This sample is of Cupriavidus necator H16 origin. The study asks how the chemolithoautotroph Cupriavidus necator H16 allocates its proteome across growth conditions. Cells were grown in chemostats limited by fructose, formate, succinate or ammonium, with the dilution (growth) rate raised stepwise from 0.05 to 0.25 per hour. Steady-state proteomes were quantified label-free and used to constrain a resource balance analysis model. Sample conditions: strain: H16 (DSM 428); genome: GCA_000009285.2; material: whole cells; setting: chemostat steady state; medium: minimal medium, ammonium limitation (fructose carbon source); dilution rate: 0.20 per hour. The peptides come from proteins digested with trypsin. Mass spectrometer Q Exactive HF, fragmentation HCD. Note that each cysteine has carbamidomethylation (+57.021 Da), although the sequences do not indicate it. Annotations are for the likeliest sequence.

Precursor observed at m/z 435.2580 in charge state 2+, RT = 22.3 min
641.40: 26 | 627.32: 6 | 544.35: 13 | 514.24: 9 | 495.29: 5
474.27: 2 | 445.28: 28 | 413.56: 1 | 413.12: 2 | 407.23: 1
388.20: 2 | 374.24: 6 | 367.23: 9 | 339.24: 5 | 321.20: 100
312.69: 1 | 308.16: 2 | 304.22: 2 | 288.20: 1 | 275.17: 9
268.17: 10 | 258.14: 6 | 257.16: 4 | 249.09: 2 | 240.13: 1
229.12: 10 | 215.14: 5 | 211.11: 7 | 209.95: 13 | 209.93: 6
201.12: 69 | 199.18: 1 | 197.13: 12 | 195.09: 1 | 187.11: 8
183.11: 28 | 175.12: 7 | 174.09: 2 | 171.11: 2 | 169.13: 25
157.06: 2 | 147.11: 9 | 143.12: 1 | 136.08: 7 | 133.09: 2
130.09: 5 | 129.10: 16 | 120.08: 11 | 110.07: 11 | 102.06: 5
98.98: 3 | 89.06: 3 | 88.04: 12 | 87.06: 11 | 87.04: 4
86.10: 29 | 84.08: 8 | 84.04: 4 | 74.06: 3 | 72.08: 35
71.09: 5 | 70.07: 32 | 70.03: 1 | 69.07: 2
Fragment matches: 147.11 (y1+) | 275.17 (y2+) | 374.24 (y3+) | 445.28 (y4+) | 544.35 (y5+) | 641.40 (y6+) | 321.20 (y6++) | 229.12 (b2+) | 129.10 (y1-H2O+) | 130.09 (y1-NH3+) | 257.16 (y2-H2O+) | 258.14 (y2-NH3+) | 312.69 (y6-NH3++) | 211.11 (b2-H2O+) | 308.16 (b3-H2O+) | 407.23 (b4-H2O+) | 102.06 (a1+) | 201.12 (a2+) | 143.12 (internal VA-CO) | 169.13 (internal VP-CO) | 171.11 (internal VA) | 197.13 (internal VP) | 268.17 (internal PVA) | 367.23 (internal VPVA) | 495.29 (internal PVAVQ) | 70.07 (immonium P) | 72.08 (immonium V) | 84.04 (immonium E-H2O) | 84.08 (immonium K-NH3)
Peptide candidates:
  EVPVAVQK (confidence 99%)
Modified residues: none; Elemental formula: C39H68N10O12; Calculated monoisotopic mass: 868.5018 Da; Backbone bonds with an ion: 6 of 7; Protein: Small ribosomal subunit protein uS5 (rpsE, Q0K636); Order not shown by the fragments: E1-V2